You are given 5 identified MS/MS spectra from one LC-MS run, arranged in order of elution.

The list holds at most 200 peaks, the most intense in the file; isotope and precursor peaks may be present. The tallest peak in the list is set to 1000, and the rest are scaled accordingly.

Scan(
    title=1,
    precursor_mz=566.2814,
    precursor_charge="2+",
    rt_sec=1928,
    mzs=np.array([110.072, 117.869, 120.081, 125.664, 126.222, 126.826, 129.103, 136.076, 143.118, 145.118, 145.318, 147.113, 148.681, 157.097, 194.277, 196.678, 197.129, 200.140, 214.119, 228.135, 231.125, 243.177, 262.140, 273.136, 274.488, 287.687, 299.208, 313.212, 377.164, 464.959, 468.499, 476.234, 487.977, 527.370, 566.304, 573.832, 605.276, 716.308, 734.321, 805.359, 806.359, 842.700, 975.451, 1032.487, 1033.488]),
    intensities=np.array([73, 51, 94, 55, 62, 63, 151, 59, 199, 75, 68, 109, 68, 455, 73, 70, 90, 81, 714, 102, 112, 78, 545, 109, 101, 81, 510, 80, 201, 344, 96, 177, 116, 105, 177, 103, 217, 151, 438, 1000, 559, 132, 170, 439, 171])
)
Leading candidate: VGGLAEEVDDK, very high
Assigned peaks: 129.103: a2, 147.113: y1, 157.097: b2, 214.119: b3, 228.135: int(GGL), 262.140: y2, 377.164: y3, 476.234: y4, 605.276: y5, 716.308: y6-H2O, 734.321: y6, 805.359: y7, 806.359: y7 13C, 1032.487: y10, 1033.488: y10 13C

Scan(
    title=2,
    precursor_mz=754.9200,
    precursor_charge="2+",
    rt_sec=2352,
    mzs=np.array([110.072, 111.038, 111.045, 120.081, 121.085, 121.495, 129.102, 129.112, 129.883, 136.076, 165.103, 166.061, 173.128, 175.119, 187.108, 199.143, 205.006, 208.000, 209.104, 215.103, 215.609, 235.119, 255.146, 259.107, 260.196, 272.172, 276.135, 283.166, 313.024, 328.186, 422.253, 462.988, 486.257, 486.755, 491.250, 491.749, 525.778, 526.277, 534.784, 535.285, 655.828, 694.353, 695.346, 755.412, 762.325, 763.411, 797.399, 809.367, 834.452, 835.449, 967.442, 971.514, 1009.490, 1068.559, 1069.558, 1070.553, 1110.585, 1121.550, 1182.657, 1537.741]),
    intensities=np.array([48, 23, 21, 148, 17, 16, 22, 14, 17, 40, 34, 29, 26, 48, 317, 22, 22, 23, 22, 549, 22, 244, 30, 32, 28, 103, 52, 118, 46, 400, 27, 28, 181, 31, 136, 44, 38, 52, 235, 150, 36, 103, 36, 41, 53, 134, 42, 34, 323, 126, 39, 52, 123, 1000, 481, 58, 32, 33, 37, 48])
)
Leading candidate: DVLLPHAQTYVPR, high
Assigned peaks: 110.072: imm. H, 129.112: imm. R, 136.076: imm. Y, 175.119: y1, 187.108: a2, 209.104: int(HA), 215.103: b2, 235.119: int(PH), 255.146: y2-NH3, 272.172: y2, 328.186: b3, 486.257: y8 2+, 486.755: y8 2+ 13C, 525.778: y9-H2O 2+, 534.784: y9 2+, 535.285: y9 2+ 13C, 763.411: y6, 834.452: y7, 835.449: y7 13C, 971.514: y8, 1068.559: y9, 1069.558: y9 13C, 1070.553: y9 13C2

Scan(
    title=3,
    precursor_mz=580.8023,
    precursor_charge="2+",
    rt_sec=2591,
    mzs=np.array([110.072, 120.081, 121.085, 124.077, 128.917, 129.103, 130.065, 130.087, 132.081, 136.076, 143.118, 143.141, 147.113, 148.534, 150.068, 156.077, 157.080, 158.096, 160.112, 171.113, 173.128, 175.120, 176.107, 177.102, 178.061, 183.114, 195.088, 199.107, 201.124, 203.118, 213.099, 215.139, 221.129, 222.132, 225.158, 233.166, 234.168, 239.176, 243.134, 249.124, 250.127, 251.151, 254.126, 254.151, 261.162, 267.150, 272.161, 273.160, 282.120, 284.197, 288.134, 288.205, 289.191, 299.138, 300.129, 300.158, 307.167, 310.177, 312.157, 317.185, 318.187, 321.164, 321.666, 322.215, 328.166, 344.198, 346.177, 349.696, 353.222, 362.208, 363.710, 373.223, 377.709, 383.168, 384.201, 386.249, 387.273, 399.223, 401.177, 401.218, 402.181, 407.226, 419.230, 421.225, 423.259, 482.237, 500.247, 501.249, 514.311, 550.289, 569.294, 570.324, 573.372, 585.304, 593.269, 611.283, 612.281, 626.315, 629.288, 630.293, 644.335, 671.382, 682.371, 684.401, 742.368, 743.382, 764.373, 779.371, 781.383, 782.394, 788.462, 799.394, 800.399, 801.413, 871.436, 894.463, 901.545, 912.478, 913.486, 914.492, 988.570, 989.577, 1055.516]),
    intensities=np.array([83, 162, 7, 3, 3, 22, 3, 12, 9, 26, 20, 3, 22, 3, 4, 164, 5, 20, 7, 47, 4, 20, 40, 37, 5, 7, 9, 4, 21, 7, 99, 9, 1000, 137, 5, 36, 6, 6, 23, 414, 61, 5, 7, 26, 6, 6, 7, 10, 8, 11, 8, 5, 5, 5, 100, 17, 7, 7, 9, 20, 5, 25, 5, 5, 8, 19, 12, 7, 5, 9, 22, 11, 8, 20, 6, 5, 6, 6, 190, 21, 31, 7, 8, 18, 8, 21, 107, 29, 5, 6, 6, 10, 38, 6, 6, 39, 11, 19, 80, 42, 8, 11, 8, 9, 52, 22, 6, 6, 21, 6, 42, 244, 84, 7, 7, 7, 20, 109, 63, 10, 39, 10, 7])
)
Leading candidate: TFIGLEVTSGH, very high
Assigned peaks: 110.072: imm. H, 120.081: imm. F, 121.085: imm. F 13C, 143.118: int(IG-CO), 156.077: y1, 157.080: y1 13C, 171.113: int(IG), 173.128: int(VT-CO), 183.114: int(VT-H2O), 195.088: y2-H2O, 201.124: int(VT), 213.099: y2, 215.139: int(LE-CO), 221.129: a2, 222.132: a2 13C, 233.166: int(FI-CO), 234.168: int(FI-CO) 13C, 243.134: int(LE), 249.124: b2, 250.127: b2 13C, 261.162: int(FI), 282.120: y3-H2O, 284.197: int(IGL), 300.129: y3, 300.158: int(GLE), 344.198: b3-H2O, 362.208: b3, 383.168: y4-H2O, 399.223: int(GLEV), 401.177: y4, 401.218: b4-H2O, 402.181: y4 13C, 419.230: b4, 482.237: y5-H2O, 500.247: y5, 501.249: y5 13C, 611.283: y6-H2O, 612.281: y6-H2O 13C, 629.288: y6, 630.293: y6 13C, 742.368: y7, 781.383: y8-H2O, 782.394: y8-H2O 13C, 799.394: y8, 800.399: y8 13C, 894.463: y9-H2O, 912.478: y9, 913.486: y9 13C, 914.492: y9 13C2

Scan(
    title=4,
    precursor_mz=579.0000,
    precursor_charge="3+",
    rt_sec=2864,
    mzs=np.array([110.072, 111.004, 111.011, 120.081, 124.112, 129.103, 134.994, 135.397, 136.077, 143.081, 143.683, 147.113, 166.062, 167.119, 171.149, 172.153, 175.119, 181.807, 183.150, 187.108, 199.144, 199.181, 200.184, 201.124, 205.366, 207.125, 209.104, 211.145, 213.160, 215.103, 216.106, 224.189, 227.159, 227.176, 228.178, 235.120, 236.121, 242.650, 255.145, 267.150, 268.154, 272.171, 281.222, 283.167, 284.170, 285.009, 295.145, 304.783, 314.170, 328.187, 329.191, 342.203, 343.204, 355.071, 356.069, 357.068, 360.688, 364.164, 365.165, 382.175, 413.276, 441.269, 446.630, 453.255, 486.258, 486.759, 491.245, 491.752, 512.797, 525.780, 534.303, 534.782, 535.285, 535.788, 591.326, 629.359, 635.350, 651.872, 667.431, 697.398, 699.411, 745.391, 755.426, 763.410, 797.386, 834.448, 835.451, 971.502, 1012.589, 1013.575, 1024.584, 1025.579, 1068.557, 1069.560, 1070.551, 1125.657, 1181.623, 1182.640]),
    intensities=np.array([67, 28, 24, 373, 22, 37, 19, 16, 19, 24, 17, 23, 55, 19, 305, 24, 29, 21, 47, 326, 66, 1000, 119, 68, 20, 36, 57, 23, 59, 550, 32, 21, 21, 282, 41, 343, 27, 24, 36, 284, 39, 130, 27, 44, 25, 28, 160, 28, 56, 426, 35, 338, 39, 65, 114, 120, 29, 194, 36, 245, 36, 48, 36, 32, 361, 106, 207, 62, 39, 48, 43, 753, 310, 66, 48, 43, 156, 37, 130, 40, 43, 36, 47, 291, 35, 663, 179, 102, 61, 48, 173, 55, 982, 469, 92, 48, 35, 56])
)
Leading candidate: LLDVLLPHAQTYVPR, very high
Assigned peaks: 110.072: imm. H, 136.077: imm. Y, 175.119: y1, 183.150: int(LP-CO), 187.108: int(DV-CO), 199.181: a2, 200.184: a2 13C, 207.125: int(PH-CO), 209.104: int(HA), 211.145: int(LP), 213.160: int(VL), 215.103: int(DV), 216.106: int(DV) 13C, 227.176: b2, 228.178: b2 13C, 235.120: int(PH), 236.121: int(PH) 13C, 255.145: y2-NH3, 272.171: y2, 328.187: int(LDV), 329.191: int(LDV) 13C, 342.203: b3, 343.204: b3 13C, 413.276: a4, 441.269: b4, 486.258: y8 2+, 486.759: y8 2+ 13C, 525.780: y9-H2O 2+, 534.303: y4, 534.782: y9 2+, 535.285: y9 2+ 13C, 535.788: y9 2+ 13C2, 591.326: y10 2+, 635.350: y5, 667.431: b6, 697.398: y12 2+, 745.391: y6-H2O, 763.410: y6, 834.448: y7, 835.451: y7 13C, 971.502: y8, 1068.557: y9, 1069.560: y9 13C, 1181.623: y10

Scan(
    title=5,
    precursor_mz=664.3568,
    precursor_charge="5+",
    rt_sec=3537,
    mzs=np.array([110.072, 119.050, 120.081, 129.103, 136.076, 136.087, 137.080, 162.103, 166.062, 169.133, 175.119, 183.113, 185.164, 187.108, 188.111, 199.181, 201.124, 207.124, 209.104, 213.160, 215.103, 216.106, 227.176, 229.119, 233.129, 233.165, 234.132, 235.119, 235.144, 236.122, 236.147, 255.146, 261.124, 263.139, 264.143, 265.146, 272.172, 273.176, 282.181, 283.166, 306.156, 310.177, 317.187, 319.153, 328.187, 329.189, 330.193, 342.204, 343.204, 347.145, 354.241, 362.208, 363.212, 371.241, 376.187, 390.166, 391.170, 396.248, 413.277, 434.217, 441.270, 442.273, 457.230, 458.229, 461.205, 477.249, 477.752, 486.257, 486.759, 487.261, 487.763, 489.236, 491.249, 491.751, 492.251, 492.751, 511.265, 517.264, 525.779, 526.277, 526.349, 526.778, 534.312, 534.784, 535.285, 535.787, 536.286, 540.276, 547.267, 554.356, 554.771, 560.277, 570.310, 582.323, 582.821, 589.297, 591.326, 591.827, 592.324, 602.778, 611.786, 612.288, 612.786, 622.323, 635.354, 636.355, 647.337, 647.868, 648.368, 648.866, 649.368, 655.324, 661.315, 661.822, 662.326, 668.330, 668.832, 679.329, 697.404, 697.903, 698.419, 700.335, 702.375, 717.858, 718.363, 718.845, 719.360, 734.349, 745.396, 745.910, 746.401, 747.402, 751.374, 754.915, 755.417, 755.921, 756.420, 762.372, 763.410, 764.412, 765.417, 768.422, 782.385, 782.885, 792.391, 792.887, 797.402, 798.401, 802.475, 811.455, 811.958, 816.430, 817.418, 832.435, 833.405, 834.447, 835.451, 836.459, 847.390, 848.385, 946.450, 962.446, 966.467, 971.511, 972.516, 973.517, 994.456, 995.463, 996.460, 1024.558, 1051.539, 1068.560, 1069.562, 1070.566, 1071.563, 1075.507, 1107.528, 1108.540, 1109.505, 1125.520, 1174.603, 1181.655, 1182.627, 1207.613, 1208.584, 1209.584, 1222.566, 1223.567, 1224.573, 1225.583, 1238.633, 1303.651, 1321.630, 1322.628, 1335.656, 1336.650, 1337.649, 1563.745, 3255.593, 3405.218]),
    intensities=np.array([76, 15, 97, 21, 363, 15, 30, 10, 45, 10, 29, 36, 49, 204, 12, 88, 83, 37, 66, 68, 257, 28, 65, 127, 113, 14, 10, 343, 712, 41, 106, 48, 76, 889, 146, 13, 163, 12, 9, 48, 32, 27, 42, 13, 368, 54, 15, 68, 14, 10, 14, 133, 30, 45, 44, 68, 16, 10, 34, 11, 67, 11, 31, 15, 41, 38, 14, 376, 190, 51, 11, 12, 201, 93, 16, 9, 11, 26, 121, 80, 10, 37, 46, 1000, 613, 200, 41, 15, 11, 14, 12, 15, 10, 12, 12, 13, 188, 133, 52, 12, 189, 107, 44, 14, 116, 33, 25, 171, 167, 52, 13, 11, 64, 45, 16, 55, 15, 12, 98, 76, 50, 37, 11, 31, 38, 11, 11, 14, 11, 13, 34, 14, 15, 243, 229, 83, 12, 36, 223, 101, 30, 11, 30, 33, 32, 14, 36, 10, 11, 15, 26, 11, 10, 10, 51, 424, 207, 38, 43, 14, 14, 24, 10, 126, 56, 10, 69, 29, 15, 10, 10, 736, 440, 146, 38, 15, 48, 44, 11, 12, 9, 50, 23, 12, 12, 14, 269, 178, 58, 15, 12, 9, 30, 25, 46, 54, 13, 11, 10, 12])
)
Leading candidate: VYVPYEAKEEFLDLLDVLLPHAQTYVPR, very high
Assigned peaks: 110.072: imm. H, 120.081: imm. F, 136.076: imm. Y, 137.080: imm. Y 13C, 175.119: y1, 185.164: int(VL-CO), 187.108: int(DV-CO), 188.111: int(DV-CO) 13C, 199.181: int(LL-CO), 201.124: int(LD-CO), 207.124: int(PH-CO), 209.104: int(HA), 213.160: int(VL), 215.103: int(DV), 216.106: int(DV) 13C, 227.176: int(LL), 229.119: int(LD), 233.129: int(PY-CO), 234.132: int(PY-CO) 13C, 235.119: int(PH), 235.144: a2, 236.122: int(PH) 13C, 236.147: a2 13C, 255.146: y2-NH3, 261.124: int(PY), 263.139: b2, 264.143: b2 13C, 265.146: b2 13C2, 272.172: y2, 273.176: y2 13C, 306.156: int(PHA), 328.187: int(LDV), 329.189: int(LDV) 13C, 330.193: int(LDV) 13C2, 342.204: int(LDL), 362.208: b3, 363.212: b3 13C, 371.241: y3, 376.187: int(FLD), 390.166: int(PYE), 391.170: int(PYE) 13C, 434.217: int(PHAQ), 441.270: int(LLDV), 442.273: int(LLDV) 13C, 457.230: int(DLLD), 458.229: int(EAKE), 461.205: int(PYEA), 477.249: y8-H2O 2+, 477.752: y8-H2O 2+ 13C, 486.257: y8 2+, 486.759: y8 2+ 13C, 487.261: y8 2+ 13C2, 487.763: y8 2+ 13C3, 489.236: int(VPYE), 525.779: y9-H2O 2+, 526.277: y9-H2O 2+ 13C, 526.778: y9-H2O 2+ 13C2, 534.784: y9 2+, 535.285: y9 2+ 13C, 535.787: y9 2+ 13C2, 536.286: y9 2+ 13C3, 540.276: b9 2+, 582.323: y10-H2O 2+, 582.821: y10-H2O 2+ 13C, 589.297: int(PYEAK), 591.326: y10 2+, 591.827: y10 2+ 13C, 592.324: y10 2+ 13C2, 622.323: b5, 635.354: y5, 636.355: y5 13C, 647.868: y11 2+, 648.368: y11 2+ 13C, 648.866: y11 2+ 13C2, 649.368: y11 2+ 13C3, 697.404: y12 2+, 697.903: y12 2+ 13C, 745.396: y6-H2O, 745.910: y13-H2O 2+, 746.401: y13-NH3 2+, 751.374: b6, 754.915: y13 2+, 755.417: y13 2+ 13C, 755.921: y13 2+ 13C2, 756.420: y13 2+ 13C3, 763.410: y6, 764.412: y6 13C, 765.417: y6 13C2, 792.391: b13 2+, 792.887: b13 2+ 13C, 811.455: y14 2+, 811.958: y14 2+ 13C, 816.430: y7-H2O, 817.418: y7-NH3, 834.447: y7, 835.451: y7 13C, 836.459: y7 13C2, 971.511: y8, 972.516: y8 13C, 973.517: y8 13C2, 1051.539: y9-NH3, 1068.560: y9, 1069.562: y9 13C, 1070.566: y9 13C2, 1071.563: y9 13C3, 1181.655: y10, 1208.584: b10, 1209.584: b10 13C

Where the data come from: Sample organism: Homo sapiens. Fragmentation was carried out by HCD.